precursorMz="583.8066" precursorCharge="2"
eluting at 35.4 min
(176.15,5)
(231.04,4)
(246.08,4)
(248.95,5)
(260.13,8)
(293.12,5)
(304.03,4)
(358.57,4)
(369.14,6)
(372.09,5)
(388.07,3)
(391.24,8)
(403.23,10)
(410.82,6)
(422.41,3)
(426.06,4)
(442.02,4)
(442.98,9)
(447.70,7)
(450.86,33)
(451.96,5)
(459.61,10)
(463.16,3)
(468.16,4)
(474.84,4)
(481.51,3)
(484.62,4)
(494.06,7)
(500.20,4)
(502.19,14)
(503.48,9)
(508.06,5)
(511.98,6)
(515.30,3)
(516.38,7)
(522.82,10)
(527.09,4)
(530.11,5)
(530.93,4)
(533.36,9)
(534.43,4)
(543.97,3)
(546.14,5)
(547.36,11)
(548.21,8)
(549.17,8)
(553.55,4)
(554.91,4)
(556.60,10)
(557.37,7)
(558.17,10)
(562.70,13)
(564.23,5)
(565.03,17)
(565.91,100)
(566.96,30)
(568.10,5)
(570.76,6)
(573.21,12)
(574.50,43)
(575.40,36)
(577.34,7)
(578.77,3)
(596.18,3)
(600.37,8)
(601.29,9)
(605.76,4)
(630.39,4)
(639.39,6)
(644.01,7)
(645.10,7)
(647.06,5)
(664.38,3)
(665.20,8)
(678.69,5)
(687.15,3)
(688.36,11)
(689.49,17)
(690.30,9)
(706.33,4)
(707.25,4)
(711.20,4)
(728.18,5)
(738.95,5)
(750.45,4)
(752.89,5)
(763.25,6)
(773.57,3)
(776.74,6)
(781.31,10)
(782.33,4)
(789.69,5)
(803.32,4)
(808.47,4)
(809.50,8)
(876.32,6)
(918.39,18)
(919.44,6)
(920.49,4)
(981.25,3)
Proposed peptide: FTTESVVVER (prob. 0.98)
Mods: none
Chemical formula: C51H83N13O18
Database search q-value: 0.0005
Ions assigned: 304.03 [y2] | 403.23 [y3] | 502.19 [y4] | 601.29 [y5] | 688.36 [y6] | 918.39 [y8] | 459.61 [y8^2] | 248.95 [b2] | 665.20 [b6] | 450.86 [y8-H2O^2] | 231.04 [b2-H2O] | 574.50 [prec-H2O^2] | 919.44 [y8 iso1]

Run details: Proteins were cut into peptides with trypsin. Ion dissociation was performed by CID. Low-resolution MS/MS; allow 0.5 m/z on fragment masses.